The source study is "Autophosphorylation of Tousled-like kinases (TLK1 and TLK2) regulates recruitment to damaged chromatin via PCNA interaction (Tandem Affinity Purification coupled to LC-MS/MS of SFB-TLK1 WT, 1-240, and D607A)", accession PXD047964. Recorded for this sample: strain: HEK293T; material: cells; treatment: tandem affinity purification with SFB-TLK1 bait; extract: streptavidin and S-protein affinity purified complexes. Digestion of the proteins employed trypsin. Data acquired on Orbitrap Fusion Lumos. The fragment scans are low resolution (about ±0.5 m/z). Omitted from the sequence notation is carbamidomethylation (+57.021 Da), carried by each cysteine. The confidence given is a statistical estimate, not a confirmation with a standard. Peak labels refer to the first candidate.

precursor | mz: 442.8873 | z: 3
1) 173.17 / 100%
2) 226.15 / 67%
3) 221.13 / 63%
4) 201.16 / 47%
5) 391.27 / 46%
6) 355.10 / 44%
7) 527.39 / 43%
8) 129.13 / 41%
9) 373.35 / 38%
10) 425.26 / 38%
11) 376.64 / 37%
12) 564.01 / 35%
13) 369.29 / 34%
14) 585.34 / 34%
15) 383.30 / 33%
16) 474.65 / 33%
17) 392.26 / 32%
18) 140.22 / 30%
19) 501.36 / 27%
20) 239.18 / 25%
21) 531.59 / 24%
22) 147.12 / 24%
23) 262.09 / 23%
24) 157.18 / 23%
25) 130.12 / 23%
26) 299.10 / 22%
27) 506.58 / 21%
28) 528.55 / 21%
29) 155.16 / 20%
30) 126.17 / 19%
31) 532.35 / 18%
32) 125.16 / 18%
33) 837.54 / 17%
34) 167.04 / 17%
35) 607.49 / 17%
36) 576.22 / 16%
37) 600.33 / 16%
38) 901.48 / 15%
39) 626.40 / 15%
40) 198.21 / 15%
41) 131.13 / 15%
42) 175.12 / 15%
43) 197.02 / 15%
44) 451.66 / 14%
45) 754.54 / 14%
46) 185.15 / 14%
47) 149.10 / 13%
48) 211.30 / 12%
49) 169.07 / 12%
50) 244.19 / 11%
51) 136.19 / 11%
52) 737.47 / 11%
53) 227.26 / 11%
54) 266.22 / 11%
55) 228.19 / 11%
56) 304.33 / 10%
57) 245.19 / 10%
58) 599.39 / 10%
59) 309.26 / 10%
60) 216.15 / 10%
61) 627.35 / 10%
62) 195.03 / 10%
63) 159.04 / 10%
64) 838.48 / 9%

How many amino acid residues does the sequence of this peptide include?
11 amino acid residues.

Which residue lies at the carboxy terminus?
K (lysine).

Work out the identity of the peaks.
147.12 y(1) +K, 262.09 y(2) +D, 527.39 y(4) +HQ, 626.40 y(5) +V, 754.54 y(6) +Q, 901.48 y(7) +M[Oxidation], 564.01 y(9)++ +PQ, 376.64 y(9)+++, 607.49 y(10)++ +S, 201.16 b(2) +LS, 129.13 y(1)-H2O, 244.19 y(2)-H2O, 173.17 a(2)

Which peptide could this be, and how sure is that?
1. LSPQM[Oxidation]QVHQDK, firm, 99%

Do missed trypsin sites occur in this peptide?
Zero.

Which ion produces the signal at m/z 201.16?
The ion at m/z 201.16 is b(2), corresponding to the first 2 residues (LS), charge 1+.